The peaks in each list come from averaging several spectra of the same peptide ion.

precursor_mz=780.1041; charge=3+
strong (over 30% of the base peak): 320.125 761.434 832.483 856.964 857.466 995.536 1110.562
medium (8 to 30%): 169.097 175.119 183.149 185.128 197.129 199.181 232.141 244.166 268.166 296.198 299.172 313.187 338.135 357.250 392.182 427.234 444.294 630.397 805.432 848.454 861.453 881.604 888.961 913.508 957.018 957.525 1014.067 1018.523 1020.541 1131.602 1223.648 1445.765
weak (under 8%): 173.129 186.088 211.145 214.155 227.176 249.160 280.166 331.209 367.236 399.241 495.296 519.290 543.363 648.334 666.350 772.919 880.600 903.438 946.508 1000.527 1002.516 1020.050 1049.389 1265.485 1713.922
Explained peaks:
- y1, 175.12
- b2, 185.13
- internal-PAV, 268.17
- b3, 313.19
- b5-H2O, 495.30
- y4, 519.29
- y5, 648.33
- y13 2+, 772.92
- y15-NH3 2+, 848.45
- y15 2+, 856.96
- y15 2+ iso1, 857.47
- y16 2+, 913.51
- y17 2+, 957.02
- y17 2+ iso1, 957.53
- y8, 1018.52
- y9, 1131.60
- y12, 1445.77
Potential peptides:
1. LAQISIPAVSNILQELESEKR [almost certain]
PTMs: none; Backbone bonds with an ion: 12 of 20

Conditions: The sample derives from Escherichia coli. Ions fragmented via HCD.